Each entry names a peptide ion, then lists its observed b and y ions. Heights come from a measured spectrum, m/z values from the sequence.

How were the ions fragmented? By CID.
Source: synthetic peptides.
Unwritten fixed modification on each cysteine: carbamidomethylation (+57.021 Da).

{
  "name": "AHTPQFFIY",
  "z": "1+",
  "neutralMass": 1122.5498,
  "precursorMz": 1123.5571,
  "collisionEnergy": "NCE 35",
  "data": {"407.2037": [1, "b4"],"442.2336": [1, "y3"],"535.2623": [3, "b5"],"589.3021": [3, "y4"],"682.3307": [7, "b6"],"717.3607": [4, "y5"],"814.4134": [87, "y6"],"829.3992": [25, "b7"],"915.4611": [31, "y7"],"942.4832": [100, "b8"],"1052.5200": [2, "y8"]}
}

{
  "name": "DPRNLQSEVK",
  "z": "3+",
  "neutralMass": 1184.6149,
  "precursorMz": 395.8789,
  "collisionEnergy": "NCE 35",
  "data": {"147.1128": [3, "y1"],"185.0977": [3, "b3++"],"188.1155": [1, "y3++"],"213.0870": [2, "b2"],"231.6316": [3, "y4++"],"242.1192": [3, "b4++"],"246.1812": [21, "y2"],"295.6609": [8, "y5++"],"298.6612": [28, "b5++"],"352.2029": [69, "y6++"],"362.6905": [88, "b6++"],"369.1881": [2, "b3"],"375.2238": [5, "y3"],"406.2065": [4, "b7++"],"409.2243": [1, "y7++"],"462.2558": [100, "y4"],"470.7278": [11, "b8++"],"483.2310": [22, "b4"],"487.2749": [6, "y8++"],"520.2620": [5, "b9++"],"535.8013": [2, "y9++"],"590.3144": [35, "y5"],"596.3151": [9, "b5"],"703.3985": [1, "y6"],"724.3737": [2, "b6"],"811.4057": [1, "b7"],"817.4414": [1, "y7"],"940.4483": [1, "b8"]}
}

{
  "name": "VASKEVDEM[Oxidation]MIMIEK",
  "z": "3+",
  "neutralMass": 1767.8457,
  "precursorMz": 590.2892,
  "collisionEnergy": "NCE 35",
  "data": {"171.1128": [1, "b2"],"195.1234": [1, "y3++"],"258.1448": [4, "b3"],"276.1554": [6, "y2"],"317.1856": [1, "y5++"],"386.2398": [2, "b4"],"389.2395": [9, "y3"],"429.7138": [6, "b8++"],"456.2236": [17, "y7++"],"503.2315": [10, "b9++"],"515.2824": [4, "b5"],"520.2800": [30, "y4"],"520.7449": [30, "y8++"],"568.7518": [45, "b10++"],"578.2584": [46, "y9++"],"614.3508": [7, "b6"],"625.2938": [10, "b11++"],"633.3640": [23, "y5"],"690.8140": [9, "b12++"],"692.3138": [4, "y11++"],"729.3777": [9, "b7"],"747.3561": [10, "b13++"],"756.3613": [5, "y12++"],"764.4045": [17, "y6"],"799.8774": [100, "y13++"],"811.8774": [16, "b14++"],"835.3959": [34, "y14++"],"858.4203": [12, "b8"],"911.4399": [6, "y7"],"1005.4557": [3, "b9"],"1040.4825": [2, "y8"],"1136.4962": [2, "b10"],"1155.5094": [1, "y9"],"1249.5803": [1, "b11"],"1254.5779": [1, "y10"],"1380.6207": [1, "b12"]}
}

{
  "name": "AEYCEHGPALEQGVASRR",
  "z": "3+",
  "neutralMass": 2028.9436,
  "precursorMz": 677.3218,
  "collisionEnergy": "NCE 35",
  "data": {"201.0870": [1, "b2"],"245.1482": [1, "y4++"],"294.6824": [1, "y5++"],"323.1932": [1, "y6++"],"331.2201": [1, "y2"],"364.1503": [3, "b3"],"387.2225": [10, "y7++"],"418.2521": [1, "y3"],"451.7438": [3, "y8++"],"489.2892": [2, "y4"],"508.2005": [2, "b9++"],"508.2858": [2, "y9++"],"524.1810": [2, "b4"],"588.3576": [1, "y5"],"592.3307": [29, "y11++"],"620.8415": [100, "y12++"],"629.2639": [3, "b11++"],"645.3791": [5, "y6"],"689.3709": [44, "y13++"],"693.2932": [1, "b12++"],"721.8039": [1, "b13++"],"753.8922": [50, "y14++"],"771.3381": [1, "b14++"],"773.4377": [2, "y7"],"790.2825": [16, "b6"],"833.9075": [50, "y15++"],"847.3040": [6, "b7"],"850.3727": [1, "b16++"],"902.4802": [1, "y8"],"928.4232": [9, "b17++"],"944.3567": [1, "b8"],"979.9605": [1, "y17++"],"1015.3938": [2, "b9"],"1015.5643": [2, "y9"],"1086.6014": [1, "y10"],"1128.4779": [1, "b10"],"1183.6542": [1, "y11"],"1240.6757": [1, "y12"],"1257.5205": [3, "b11"],"1385.5791": [1, "b12"],"1442.6005": [1, "b13"],"1612.7061": [1, "b15"]}
}

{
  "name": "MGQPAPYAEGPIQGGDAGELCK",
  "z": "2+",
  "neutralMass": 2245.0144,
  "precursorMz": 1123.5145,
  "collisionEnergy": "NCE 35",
  "data": {"317.1278": [1, "b3"],"414.1806": [1, "b4"],"420.2275": [3, "y3"],"485.2177": [6, "b5"],"549.2701": [1, "y4"],"574.2742": [1, "y11++"],"582.2704": [1, "b6"],"606.2916": [3, "y5"],"651.3113": [1, "y13++"],"677.3287": [10, "y6"],"745.3338": [3, "b7"],"751.3512": [1, "y15++"],"792.3557": [2, "y7"],"816.3709": [5, "b8"],"832.8829": [1, "y16++"],"849.3771": [3, "y8"],"881.4092": [30, "y17++"],"906.3986": [15, "y9"],"945.4135": [12, "b9"],"965.4542": [100, "y19++"],"1002.4349": [4, "b10"],"1029.4835": [6, "y20++"],"1034.4572": [7, "y10"],"1057.9943": [3, "y21++"],"1099.4877": [1, "b11"],"1147.5413": [1, "y11"],"1212.5718": [6, "b12"],"1244.5940": [12, "y12"],"1301.6155": [34, "y13"],"1340.6304": [7, "b13"],"1397.6519": [2, "b14"],"1430.6581": [13, "y14"],"1454.6732": [1, "b15"],"1501.6952": [13, "y15"],"1569.7002": [6, "b16"],"1640.7373": [2, "b17"],"1664.7584": [1, "y16"],"1697.7588": [1, "b18"],"1761.8113": [30, "y17"],"1826.8014": [2, "b19"],"1832.8484": [1, "y18"],"1929.9011": [3, "y19"],"1939.8855": [1, "b20"]}
}

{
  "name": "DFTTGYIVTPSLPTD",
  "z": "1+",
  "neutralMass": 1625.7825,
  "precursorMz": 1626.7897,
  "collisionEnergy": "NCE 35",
  "data": {"522.2195": [1, "b5"],"532.2613": [1, "y5"],"629.3141": [39, "y6"],"685.2828": [2, "b6"],"730.3618": [35, "y7"],"798.3668": [6, "b7"],"829.4302": [10, "y8"],"897.4352": [16, "b8"],"942.5142": [4, "y9"],"998.4829": [64, "b9"],"1095.5356": [7, "b10"],"1162.5990": [1, "y11"],"1182.5677": [9, "b11"],"1263.6467": [2, "y12"],"1295.6519": [100, "b12"],"1364.6943": [2, "y13"],"1392.7046": [1, "b13"],"1493.7522": [5, "b14"],"1511.7628": [1, "y14"]}
}